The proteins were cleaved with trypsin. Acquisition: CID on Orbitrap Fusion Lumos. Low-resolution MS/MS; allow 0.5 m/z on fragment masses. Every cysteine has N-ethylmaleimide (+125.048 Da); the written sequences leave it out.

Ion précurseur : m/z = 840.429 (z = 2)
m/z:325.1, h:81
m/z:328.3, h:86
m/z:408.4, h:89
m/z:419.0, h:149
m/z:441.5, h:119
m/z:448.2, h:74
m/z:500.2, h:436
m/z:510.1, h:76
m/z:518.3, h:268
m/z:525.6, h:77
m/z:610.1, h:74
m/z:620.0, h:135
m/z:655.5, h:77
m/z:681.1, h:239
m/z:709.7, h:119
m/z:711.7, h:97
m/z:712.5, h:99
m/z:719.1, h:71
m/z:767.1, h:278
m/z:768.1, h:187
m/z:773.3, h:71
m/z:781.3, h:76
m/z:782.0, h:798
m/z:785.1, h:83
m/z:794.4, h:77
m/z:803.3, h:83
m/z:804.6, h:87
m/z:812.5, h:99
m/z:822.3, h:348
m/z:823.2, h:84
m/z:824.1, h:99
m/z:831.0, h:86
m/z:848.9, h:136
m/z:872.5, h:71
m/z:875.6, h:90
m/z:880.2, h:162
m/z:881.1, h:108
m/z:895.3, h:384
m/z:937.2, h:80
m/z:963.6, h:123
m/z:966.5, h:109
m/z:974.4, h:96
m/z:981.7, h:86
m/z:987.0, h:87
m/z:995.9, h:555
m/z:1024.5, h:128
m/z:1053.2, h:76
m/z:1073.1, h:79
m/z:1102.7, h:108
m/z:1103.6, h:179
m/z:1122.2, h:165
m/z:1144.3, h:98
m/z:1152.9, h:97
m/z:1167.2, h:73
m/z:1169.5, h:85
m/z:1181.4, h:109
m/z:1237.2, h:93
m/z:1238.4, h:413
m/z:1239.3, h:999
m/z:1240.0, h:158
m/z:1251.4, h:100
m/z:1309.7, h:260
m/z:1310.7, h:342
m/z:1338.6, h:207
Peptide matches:
- ELVSENLITYVEDR, confident
Mods: none; Elemental formula: C73H118N18O27; Theoretical neutral mass: 1678.8414 Da; Cleavages seen: 9 of 13; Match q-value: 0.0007; Observed mass: 1678.843 Da
Fragment matches: 419.0 (y3); 448.2 (y7^2+); 518.3 (y4); 681.1 (y5); 719.1 (y12^2+); 782.0 (y6); 785.1 (b7); 880.2 (b8-18); 881.1 (b8-18 isotope); 895.3 (y7); 1122.2 (y9); 1144.3 (b10-18); 1251.4 (y10); 1338.6 (y11)